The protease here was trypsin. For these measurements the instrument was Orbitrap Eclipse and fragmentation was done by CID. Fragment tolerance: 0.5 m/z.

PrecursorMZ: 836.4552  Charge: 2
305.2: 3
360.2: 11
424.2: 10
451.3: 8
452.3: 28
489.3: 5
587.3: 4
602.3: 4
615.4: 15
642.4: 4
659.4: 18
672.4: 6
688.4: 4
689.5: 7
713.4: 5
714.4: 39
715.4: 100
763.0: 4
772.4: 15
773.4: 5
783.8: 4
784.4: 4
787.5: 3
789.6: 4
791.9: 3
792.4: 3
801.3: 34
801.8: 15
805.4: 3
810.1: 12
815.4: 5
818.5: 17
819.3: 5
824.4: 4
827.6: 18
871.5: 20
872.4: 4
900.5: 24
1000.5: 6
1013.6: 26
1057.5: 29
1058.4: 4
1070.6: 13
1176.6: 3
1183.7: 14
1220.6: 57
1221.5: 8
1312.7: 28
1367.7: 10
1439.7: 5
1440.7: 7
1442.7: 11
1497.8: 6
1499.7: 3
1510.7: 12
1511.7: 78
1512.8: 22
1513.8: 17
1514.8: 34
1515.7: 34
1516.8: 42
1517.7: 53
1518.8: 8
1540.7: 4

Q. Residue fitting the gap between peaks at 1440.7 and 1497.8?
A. Gap of 57.1 observed, consistent with residue mass 57.0 for glycine (G).

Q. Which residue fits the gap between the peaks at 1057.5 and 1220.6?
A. The interval measures 163.1 and matches tyrosine (Y), residue mass 163.1.

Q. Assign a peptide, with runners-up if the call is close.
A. [TMTpro]-FYGEVLGLEQGR (prob. 99%)

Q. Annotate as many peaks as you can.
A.
- y(3), 360.2
- y(4), 489.3
- y(5), 602.3
- y(6), 659.4
- y(7), 772.4
- y(8), 871.5
- y(9), 1000.5
- y(10), 1057.5
- y(11), 1220.6
- b(1), 452.3
- b(2), 615.4
- b(3), 672.4
- b(4), 801.3
- b(5), 900.5
- b(6), 1013.6
- b(7), 1070.6
- b(8), 1183.7
- b(9), 1312.7
- b(10), 1440.7
- b(11), 1497.8
- y(6)-17, 642.4
- b(4)-17, 784.4
- a(1), 424.2
- a(2), 587.3
- p-18^2+, 827.6
- y(10) iso1, 1058.4
- y(11) iso1, 1221.5